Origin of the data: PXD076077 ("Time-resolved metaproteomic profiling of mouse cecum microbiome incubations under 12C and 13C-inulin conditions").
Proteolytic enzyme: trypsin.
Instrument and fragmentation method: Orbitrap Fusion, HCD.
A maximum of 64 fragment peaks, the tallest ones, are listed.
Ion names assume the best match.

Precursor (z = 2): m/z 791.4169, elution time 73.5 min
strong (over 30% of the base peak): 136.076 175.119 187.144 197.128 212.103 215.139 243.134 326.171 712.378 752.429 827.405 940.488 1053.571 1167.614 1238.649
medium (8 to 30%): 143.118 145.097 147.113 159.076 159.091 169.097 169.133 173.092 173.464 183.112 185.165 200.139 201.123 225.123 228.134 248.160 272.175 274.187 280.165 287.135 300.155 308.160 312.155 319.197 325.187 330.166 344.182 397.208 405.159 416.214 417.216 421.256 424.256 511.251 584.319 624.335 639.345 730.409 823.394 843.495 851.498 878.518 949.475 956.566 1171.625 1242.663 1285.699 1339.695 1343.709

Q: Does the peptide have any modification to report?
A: Modifications to report: none.

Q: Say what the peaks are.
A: 940.488 is y7, 215.139 is a2, 827.405 is y6, 712.378 is y5, 136.076 is Imm-Y, 1167.614 is y9, 175.119 is y1, 1053.571 is y8, 326.171 is b3-H2O, 243.134 is b2, 1238.649 is y10, 1339.695 is y11, 287.135 is internal TAN, 228.134 is internal NL, 225.123 is b2-H2O, 397.208 is b4-H2O, 200.139 is internal NL-CO, 421.256 is y3, 624.335 is b6-H2O, 584.319 is y4, 173.092 is internal TA, 274.187 is y2, 511.251 is b5-H2O, 344.182 is b3, 145.097 is internal TA-CO

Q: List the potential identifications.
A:
1. ELTANLIDQYFVR: confident

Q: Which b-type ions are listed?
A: b2 and b3.

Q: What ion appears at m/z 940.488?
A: That's y7 at m/z 940.488, in other words the last 7 residues (IDQYFVR), charge 1+.

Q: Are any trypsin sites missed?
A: The peptide contains none.

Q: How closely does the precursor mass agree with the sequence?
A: Referenced to the computed m/z of 791.4172, the error is -0.4 ppm.